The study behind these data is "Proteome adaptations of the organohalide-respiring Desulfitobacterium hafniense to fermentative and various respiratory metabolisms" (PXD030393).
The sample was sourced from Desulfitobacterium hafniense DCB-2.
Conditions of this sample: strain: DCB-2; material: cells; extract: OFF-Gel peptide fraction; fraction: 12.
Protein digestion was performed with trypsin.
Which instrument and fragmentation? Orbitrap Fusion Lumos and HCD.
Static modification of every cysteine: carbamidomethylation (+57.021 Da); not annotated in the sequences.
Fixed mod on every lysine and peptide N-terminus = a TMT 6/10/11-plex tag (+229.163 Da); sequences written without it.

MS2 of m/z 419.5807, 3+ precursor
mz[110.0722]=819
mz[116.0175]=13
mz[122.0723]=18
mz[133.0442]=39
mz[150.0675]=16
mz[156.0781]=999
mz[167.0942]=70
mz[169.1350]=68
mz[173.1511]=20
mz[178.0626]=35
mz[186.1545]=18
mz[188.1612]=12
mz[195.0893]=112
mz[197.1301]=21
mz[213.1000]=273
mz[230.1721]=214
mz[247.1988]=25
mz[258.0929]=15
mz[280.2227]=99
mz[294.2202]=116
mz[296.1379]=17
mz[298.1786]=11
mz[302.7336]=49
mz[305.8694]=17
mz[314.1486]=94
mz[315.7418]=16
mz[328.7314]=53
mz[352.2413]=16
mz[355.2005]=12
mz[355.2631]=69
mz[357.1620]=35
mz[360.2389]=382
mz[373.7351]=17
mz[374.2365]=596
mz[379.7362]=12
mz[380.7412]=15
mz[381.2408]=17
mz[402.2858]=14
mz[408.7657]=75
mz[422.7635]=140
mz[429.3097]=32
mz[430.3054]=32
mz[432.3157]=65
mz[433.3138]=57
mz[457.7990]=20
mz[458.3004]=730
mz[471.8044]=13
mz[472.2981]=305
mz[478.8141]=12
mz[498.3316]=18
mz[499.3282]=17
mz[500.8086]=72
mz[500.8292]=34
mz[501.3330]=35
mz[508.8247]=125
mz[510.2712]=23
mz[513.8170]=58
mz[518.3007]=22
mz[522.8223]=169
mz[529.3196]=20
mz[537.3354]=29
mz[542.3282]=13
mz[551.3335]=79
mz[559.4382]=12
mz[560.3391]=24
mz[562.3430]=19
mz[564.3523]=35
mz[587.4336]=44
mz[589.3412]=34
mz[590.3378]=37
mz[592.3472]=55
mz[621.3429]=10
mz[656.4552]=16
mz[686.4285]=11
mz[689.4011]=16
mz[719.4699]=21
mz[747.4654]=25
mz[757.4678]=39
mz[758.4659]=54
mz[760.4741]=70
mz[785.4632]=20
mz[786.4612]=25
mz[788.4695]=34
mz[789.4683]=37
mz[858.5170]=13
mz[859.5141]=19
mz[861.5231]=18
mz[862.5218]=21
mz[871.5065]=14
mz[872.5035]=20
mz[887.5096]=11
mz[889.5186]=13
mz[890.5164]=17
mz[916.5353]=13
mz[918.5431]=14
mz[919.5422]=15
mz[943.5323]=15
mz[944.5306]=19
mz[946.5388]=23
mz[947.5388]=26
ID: KCPVTGH, 0.95
Mods: only the fixed ones
Matched intensity: 57%
Protein match: Catalase-peroxidase (katG, Q24YU1)
Residues whose order the peaks leave open: none
Fragment annotation:
- 156.0781: y1
- 213.1000: y2
- 314.1486: y3
- 510.2712: y5
- 587.4336: b1
- 294.2202: b1++
- 747.4654: b2
- 374.2365: b2++
- 422.7635: b3++
- 472.2981: b4++
- 522.8223: b5++
- 551.3335: b6++
- 195.0893: y2-H2O
- 296.1379: y3-H2O
- 513.8170: b5-H2O++
- 542.3282: b6-H2O++
- 559.4382: a1
- 719.4699: a2
- 169.1350: int. PV-CO
- 197.1301: int. PV
- 258.0929: int. CP
- 298.1786: int. PVT
- 355.2005: int. PVTG
- 357.1620: int. CPV
- 110.0722: imm(H)
- 133.0442: imm(C(cam))
- 230.1721: whole tag